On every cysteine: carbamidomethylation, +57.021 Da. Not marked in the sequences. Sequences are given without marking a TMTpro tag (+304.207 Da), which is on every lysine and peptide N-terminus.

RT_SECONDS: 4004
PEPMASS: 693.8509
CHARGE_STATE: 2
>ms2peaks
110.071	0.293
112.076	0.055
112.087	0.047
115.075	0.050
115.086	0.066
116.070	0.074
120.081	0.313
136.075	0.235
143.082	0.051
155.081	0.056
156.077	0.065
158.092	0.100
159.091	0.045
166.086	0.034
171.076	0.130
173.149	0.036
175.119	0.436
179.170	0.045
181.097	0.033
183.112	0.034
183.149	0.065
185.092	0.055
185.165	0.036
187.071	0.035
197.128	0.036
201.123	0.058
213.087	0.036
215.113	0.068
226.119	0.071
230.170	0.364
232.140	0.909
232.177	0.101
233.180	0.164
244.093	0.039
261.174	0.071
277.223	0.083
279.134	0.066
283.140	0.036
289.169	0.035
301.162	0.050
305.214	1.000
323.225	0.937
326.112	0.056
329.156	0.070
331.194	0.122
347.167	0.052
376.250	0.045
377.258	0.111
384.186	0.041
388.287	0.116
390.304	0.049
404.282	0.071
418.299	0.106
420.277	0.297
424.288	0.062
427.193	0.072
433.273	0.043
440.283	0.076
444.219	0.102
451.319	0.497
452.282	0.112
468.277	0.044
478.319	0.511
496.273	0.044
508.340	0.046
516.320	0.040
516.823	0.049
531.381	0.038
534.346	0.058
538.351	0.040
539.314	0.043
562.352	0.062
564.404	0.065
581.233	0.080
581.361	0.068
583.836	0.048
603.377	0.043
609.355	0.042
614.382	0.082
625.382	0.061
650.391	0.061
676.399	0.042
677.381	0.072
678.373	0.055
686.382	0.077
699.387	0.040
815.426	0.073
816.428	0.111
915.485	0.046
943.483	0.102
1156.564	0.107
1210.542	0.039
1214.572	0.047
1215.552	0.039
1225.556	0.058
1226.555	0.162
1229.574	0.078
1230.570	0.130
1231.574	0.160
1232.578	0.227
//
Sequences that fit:
1. FSFEQPDGR | almost certain
Monoisotopic mass: 1385.6900 Da
Matched intensity: 31%
Bond coverage: 8 of 8
Residues whose order the peaks leave open: none
Peak labels:
175.12	y1
232.14	y2
347.17	y3
444.22	y4
452.28	b1
539.31	b2
686.38	b3
815.43	b4
943.48	b5
158.09	y1-NH3
215.11	y2-NH3
329.16	y3-H2O
427.19	y4-NH3
424.29	a1
915.49	a5
112.09	imm R-NH3
120.08	imm F
305.21	cleaved tag

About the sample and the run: Source species: Homo sapiens. Digestion: trypsin. The fragmentation method was HCD, and the measurements were made on Orbitrap Exploris 480.